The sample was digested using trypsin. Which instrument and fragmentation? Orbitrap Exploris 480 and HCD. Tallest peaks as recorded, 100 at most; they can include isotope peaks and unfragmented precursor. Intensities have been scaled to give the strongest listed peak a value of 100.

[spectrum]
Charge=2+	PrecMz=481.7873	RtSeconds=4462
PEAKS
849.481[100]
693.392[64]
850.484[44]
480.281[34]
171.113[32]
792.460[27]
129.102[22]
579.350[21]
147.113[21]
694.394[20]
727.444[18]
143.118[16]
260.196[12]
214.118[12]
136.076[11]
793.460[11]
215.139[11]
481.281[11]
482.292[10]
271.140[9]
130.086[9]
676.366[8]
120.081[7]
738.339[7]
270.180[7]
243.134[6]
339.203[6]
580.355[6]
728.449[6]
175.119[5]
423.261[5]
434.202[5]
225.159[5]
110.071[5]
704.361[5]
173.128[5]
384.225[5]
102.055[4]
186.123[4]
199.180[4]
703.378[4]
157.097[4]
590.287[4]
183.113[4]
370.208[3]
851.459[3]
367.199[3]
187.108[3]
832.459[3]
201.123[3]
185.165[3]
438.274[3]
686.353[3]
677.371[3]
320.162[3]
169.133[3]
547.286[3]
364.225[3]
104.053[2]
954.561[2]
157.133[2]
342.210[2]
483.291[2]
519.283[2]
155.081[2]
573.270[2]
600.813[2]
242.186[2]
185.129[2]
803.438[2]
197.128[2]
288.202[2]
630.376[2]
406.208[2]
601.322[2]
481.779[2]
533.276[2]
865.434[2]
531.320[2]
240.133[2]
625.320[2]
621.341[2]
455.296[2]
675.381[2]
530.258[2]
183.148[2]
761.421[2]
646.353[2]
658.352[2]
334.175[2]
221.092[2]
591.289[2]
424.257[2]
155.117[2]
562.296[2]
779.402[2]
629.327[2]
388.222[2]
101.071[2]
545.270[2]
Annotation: 129.102 is y1-18 | 130.086 is y1-17 | 136.076 is immonium Y | 143.118 is a2 | 147.113 is y1 | 157.097 is internal GV | 171.113 is b2 | 186.123 is internal VN-28 | 214.118 is internal VN | 221.092 is internal GY | 242.186 is a3 | 260.196 is y2 | 270.180 is b3 | 271.140 is internal GVN | 320.162 is internal VGY | 334.175 is internal GYL | 367.199 is b4-17 | 370.208 is internal GVNV | 384.225 is b4 | 388.222 is y7-17(2+) | 423.261 is y3 | 434.202 is internal NVGY | 579.350 is y5 | 580.355 is y5+i | 675.381 is a7 | 676.366 is y6-17 | 677.371 is y6-17+i | 686.353 is b7-17 | 693.392 is y6 | 694.394 is y6+i | 703.378 is b7 | 792.460 is y7 | 793.460 is y7+i | 832.459 is y8-17 | 849.481 is y8 | 850.484 is y8+i
Possible sequences:
  LGVNVGYLK (prob. 99%)
Modifications: none
Intensity explained: 67%
Bonds covered: 7 of 8
Stretches of unproven order: V5-G6